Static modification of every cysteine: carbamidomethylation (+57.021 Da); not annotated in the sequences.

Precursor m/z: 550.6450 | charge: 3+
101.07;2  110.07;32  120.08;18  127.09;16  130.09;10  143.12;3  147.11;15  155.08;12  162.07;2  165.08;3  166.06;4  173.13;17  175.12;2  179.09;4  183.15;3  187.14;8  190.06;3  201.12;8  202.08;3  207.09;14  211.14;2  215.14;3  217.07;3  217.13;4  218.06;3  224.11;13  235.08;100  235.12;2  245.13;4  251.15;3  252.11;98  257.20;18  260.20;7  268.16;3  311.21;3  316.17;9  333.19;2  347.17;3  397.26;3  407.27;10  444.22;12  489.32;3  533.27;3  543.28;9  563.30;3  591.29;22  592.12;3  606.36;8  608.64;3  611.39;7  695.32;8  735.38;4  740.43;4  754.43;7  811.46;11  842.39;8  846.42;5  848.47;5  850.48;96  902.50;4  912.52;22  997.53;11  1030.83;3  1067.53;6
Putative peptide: GPLAVSNVTAETLHLK
Conf.: 99%
Other possibilities: none in contention
PTMs: none | Molecular formula: C73H124N20O23 | Monoisotopic mass: 1648.9148 Da | Precursor mass error: -1.0 ppm | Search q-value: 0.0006 | Protein: Bent, isoform F (bt, D1YSG0) | Location: 3894-3909 | Protein's organism: Drosophila melanogaster | Observed mass: 1648.913 Da | Order taken from the database: G1-P2, A4-V8, T12-L13
Identified fragments: {"147.11": "y1", "260.20": "y2", "397.26": "y3", "611.39": "y5", "740.43": "y6", "811.46": "y7", "912.52": "y8", "155.08": "b2", "268.16": "b3", "130.09": "y1-NH3", "127.09": "a2", "110.07": "imm. H"}
Likely interfering peptide: NHPFAQFLK, 2+, precursor 551.29. Ions: b2 252.11, y3 407.27, y5 606.36, b7 842.39, y7 850.48

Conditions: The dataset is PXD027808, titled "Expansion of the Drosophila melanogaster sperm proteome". The sample was obtained from Drosophila melanogaster. Digestion: trypsin. Mass spectrometer used: Q Exactive.